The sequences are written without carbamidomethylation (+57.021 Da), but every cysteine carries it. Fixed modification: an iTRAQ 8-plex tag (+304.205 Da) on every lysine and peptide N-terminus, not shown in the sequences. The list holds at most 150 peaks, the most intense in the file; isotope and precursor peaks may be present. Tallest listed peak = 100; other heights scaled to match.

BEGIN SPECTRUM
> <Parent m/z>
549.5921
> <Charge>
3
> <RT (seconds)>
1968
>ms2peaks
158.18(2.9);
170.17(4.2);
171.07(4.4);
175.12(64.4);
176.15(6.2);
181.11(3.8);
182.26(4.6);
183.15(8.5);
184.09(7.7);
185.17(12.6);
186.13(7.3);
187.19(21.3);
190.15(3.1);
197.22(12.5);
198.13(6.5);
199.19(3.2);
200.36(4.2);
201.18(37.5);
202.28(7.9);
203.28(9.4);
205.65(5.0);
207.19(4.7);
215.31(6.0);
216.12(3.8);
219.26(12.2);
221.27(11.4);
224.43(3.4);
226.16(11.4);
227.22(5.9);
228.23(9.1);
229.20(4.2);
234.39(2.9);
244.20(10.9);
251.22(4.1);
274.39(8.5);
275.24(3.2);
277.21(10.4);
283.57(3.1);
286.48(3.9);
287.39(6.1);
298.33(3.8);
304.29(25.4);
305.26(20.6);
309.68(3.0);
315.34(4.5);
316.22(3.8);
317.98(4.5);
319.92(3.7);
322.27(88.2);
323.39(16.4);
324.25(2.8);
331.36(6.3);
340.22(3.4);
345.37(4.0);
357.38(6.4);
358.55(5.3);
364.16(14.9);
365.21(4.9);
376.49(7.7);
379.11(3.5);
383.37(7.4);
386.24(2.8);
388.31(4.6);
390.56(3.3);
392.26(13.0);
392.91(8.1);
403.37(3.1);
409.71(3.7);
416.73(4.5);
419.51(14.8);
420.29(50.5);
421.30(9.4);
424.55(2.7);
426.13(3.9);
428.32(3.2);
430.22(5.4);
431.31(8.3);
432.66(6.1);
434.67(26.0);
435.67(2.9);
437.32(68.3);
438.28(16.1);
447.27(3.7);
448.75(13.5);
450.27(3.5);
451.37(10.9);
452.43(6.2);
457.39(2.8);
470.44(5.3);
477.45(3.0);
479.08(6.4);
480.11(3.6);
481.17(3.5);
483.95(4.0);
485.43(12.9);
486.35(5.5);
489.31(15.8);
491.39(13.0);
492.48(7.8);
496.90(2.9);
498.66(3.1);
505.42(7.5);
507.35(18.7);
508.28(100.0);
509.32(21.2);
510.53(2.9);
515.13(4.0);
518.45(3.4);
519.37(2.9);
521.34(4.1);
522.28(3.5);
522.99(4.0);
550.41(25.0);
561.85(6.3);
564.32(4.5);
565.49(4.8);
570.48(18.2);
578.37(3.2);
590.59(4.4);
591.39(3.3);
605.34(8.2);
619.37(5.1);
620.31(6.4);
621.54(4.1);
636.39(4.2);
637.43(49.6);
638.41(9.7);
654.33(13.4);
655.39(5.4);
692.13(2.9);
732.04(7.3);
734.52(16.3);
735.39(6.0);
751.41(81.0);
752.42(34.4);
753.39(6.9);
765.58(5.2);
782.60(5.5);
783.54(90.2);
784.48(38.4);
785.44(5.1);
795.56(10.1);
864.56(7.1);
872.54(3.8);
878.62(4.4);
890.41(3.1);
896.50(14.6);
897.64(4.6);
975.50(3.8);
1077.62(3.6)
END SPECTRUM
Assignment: DSM(+15.99)EINEADFR - 99%
Calculated monoisotopic mass: 1645.7561 Da | Precursor mass error: -1.0 ppm | Cleavages seen: 10 of 10 | Order not fixed by the main ion series: none
Ion assignments: 508.28 (y4) | 783.54 (b4) | 322.27 (y2) | 751.41 (y6) | 437.32 (y3) | 175.12 (y1) | 420.29 (b1) | 637.43 (y5) | 784.48 (b4 isotope) | 752.42 (y6 isotope) | 304.29 (y2-H2O) | 509.32 (y4 isotope) | 507.35 (b2) | 570.48 (b7++) | 438.28 (y3 isotope) | 489.31 (b2-H2O) | 896.50 (b5) | 448.75 (b5++) | 654.33 (b3) | 392.26 (a1 or b4++) | 219.26 (y3++) | 638.41 (y5 isotope) | 421.30 (b1 isotope) | 864.56 (y7) | 655.39 (b3 isotope) | 897.64 (b5 isotope) | 636.39 (b3-H2O)

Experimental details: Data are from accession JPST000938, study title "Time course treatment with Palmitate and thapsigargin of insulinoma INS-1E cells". The sample was prepared from Rattus rattus. The sample: material: INS-1E insulinoma cells; strain: INS-1E. Proteins were proteolysed with trypsin. Measured on LTQ Orbitrap Velos (CID). The fragment scans are low resolution (about ±0.5 m/z).